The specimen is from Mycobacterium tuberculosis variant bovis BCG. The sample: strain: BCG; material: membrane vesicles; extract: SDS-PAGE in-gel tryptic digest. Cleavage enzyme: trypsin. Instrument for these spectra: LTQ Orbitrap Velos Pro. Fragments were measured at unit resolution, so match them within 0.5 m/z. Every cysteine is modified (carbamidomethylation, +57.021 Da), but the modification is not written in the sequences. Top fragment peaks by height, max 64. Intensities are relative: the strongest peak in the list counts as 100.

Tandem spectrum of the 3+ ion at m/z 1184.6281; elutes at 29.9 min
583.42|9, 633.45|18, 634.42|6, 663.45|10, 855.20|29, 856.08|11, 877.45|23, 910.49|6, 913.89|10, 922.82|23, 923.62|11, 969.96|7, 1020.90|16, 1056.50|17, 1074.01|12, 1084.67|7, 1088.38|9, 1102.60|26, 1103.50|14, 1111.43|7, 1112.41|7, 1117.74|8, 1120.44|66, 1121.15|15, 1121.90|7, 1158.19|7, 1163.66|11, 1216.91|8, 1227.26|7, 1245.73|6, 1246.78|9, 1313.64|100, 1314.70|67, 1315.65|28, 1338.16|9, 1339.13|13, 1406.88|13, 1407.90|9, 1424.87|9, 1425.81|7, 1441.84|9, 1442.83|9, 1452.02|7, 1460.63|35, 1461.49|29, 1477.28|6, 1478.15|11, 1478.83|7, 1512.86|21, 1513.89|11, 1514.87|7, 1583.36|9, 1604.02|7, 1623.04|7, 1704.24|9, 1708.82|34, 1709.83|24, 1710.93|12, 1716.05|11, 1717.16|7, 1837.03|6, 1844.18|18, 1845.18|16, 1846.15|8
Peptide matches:
  VTTSPLPM[+15.9949]KPIPQPVLQPVAQPNPQPM[+15.9949]PPEYK	0.90
Mods: oxidation on M8 and oxidation on M27
Theoretical neutral mass: 3550.8568 Da
Error: +1.6 ppm
Backbone bonds with an ion: 10 of 31
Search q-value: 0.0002
From protein: Sensor histidine kinase MtrB (mtrB, P9WGK9)
Taxon: Mycobacterium tuberculosis
Residues the ladder does not order: V1-L6, P7-Q13, P14-L16, P18-V19, P22-N23, P24-Q25, P26-M27, P28-K32
Peaks accounted for:
mz,ion
633.45,y5
877.45,y7 +PM[+15.9949]
1102.60,y9 +PQ
1313.64,y11 +PN
1441.84,y12 +Q
1512.86,y13 +A
1708.82,y15 +PV
855.20,y15²⁺
1837.03,y16 +Q
1074.01,y19²⁺ +PVL
1477.28,y26²⁺
1406.88,b13
1716.05,b16 +PVL
1844.18,b17 +Q
922.82,b17²⁺
1020.90,b19²⁺ +PV
1056.50,b20²⁺ +A
1120.44,b21²⁺ +Q
1338.16,b25²⁺
1460.63,b27²⁺ +PM[+15.9949]
1163.66,b11-H2O
1111.43,b21-H2O²⁺
634.42,y5 M+1
1103.50,y9 M+1
1314.70,y11 M+1
1407.90,b13 M+1
1442.83,y12 M+1
1513.89,y13 M+1
1709.83,y15 M+1
1717.16,b16 M+1
1845.18,b17 M+1